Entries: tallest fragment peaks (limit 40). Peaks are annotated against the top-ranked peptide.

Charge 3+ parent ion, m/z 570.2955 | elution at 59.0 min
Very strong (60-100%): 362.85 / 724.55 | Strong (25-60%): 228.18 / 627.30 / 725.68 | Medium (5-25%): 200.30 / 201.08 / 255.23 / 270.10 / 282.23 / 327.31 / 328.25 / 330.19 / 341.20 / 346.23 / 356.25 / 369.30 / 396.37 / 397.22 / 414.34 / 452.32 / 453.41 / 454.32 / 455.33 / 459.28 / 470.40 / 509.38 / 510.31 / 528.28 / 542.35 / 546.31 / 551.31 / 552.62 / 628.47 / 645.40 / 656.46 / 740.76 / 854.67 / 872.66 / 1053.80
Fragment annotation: 255.23: y2 +VH, 356.25: y3 +T, 455.33: y4 +V, 627.30: y6 +GD, 724.55: y7 +P, 362.85: y7++, 228.18: b2 +NI, 327.31: b3 +V, 414.34: b4 +S, 656.46: b6 +IE, 872.66: b8 +TD, 396.37: b4-H2O, 509.38: b5-H2O, 200.30: a2, 628.47: y6 isotope, 725.68: y7 isotope
First choice: NIVSIETDLPGDVTVH, very high, 99%
Modifications: none; Molecular formula: C74H121N19O27; Theoretical neutral mass: 1707.8679 Da; Precursor error: -1.9 ppm; Intensity explained: 66%; Bonds covered: 10 of 15; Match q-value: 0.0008; Termini: one end was not made by the enzyme; Order not fixed by the main ion series: N1-I2, I5-E6, T7-D8, G11-D12, V15-H16

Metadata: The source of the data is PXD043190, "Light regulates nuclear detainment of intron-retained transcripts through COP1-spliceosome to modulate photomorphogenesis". The sample was taken from Arabidopsis thaliana. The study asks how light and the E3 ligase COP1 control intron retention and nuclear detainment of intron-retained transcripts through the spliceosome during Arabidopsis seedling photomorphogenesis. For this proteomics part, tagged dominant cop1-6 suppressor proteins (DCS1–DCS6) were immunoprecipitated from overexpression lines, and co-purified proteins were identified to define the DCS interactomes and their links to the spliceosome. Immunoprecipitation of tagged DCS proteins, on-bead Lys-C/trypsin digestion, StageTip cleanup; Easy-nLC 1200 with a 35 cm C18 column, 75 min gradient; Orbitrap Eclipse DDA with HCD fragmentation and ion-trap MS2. The sample: genotype: DCS4 overexpression (Flag tag); treatment: immunoprecipitation bait DCS4 (Flag tag). Digest: trypsin. Fragmentation was carried out by HCD. MS2 resolution: low (0.5 m/z tolerance).